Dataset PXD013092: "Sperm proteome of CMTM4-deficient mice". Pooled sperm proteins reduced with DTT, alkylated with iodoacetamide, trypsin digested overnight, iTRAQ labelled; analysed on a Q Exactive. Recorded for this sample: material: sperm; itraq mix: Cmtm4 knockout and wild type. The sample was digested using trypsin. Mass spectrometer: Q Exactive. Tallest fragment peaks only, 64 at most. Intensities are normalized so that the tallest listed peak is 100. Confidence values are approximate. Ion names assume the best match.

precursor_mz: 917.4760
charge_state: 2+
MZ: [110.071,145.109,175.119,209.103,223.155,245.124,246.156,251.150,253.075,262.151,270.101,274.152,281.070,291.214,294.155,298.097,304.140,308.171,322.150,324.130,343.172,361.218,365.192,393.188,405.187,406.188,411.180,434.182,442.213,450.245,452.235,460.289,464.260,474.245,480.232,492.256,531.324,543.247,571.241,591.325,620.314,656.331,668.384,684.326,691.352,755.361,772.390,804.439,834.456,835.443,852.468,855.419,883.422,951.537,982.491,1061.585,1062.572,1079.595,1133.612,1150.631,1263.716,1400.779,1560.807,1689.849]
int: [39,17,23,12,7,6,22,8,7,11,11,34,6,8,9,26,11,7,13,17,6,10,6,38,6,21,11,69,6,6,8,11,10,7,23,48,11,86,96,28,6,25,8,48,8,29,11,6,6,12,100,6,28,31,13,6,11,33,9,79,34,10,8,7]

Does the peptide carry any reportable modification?
Reportable modification: yes; an iTRAQ 4-plex tag on the N-terminus and carbamidomethylation on C2.

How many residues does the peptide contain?
Length: 15 residues.

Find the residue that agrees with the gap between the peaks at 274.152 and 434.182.
The residue mass of cysteine (C) with carbamidomethylation is 160.031, which matches the gap of 160.030.

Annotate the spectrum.
y1 +R 175.119
y2 +S 262.151
y3 +V 361.218
y4 +V 460.289
y5 +A 531.324
y6 +H 668.384
y8 +PS 852.468
y9 +V 951.537
y10 +Q 1079.595
y11 +A 1150.631
y12 +L 1263.716
y13 +H 1400.779
y14 +C[+57.0215] 1560.807
b1 +[+144.1021]-E 274.152
b2 +C[+57.0215] 434.182
b3 +H 571.241
b4 +L 684.326
b5 +A 755.361
b6 +Q 883.422
b7 +V 982.491
y2-NH3 245.124
y8-H2O 834.456
y8-NH3 835.443
y10-H2O 1061.585
y10-NH3 1062.572
y11-NH3 1133.612
y14-NH3²⁺ 772.390
a1 246.156
a2 406.188
a3 543.247
a4 656.331
internal HA 209.103
internal HL-CO 223.155
internal HL 251.150
internal C[+57.0215]H-CO 270.101
internal C[+57.0215]H 298.097
internal PSH-H2O 304.140
internal HAV 308.171
internal PSH 322.150
internal PSHA 393.188
internal C[+57.0215]HL 411.180
internal HLAQ 450.245
internal PSHAV 492.256
internal PSHAVV 591.325
H immonium 110.071
cleaved tag 145.109

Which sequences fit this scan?
[+144.1021]-EC[+57.0215]HLAQVPSHAVVSR [almost certain]